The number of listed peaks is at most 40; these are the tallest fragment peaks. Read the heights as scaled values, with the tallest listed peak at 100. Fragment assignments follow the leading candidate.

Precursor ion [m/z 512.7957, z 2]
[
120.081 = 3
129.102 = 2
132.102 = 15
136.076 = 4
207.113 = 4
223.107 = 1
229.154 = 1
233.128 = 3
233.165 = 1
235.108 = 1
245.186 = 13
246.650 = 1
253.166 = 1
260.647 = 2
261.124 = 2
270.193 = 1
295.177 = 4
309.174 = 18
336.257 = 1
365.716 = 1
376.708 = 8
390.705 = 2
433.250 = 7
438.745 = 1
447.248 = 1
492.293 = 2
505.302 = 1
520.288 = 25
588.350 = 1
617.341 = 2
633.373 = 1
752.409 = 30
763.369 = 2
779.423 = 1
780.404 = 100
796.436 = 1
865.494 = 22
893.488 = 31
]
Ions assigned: y(1) +L at 132.10, y(2) +L at 245.19, y(4) +PY at 505.30, b(2) +IR at 270.19, b(4) +SY at 520.29, b(4)(2+) at 260.65, b(5) +P at 617.34, b(5)(2+) at 309.17, b(6) +Y at 780.40, b(6)(2+) at 390.71, b(7) +L at 893.49, b(7)(2+) at 447.25, b(2)-17 at 253.17, a(4) at 492.29, a(6) at 752.41, a(7) at 865.49, int. YP-28 at 233.13, int. YP at 261.12, imm(Y) at 136.08
Top candidate: IRSYPYLL
Confidence in the match: almost certain
PTMs: none
Formula: C50H77N11O12
Bond coverage: 5 of 7
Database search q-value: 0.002
Source protein: Leukocyte immunoglobulin-like receptor subfamily B member 5 (LILRB5, O75023)
Taxon: Homo sapiens

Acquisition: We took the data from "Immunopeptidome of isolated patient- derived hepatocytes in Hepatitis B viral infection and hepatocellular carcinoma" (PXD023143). The sample was prepared from Homo sapiens. Experimental condition: extract: HLA-I bound peptides (immunoprecipitation). Protease treatment was omitted before the peptides were measured. Recorded with HCD fragmentation (instrument: Orbitrap Fusion Lumos).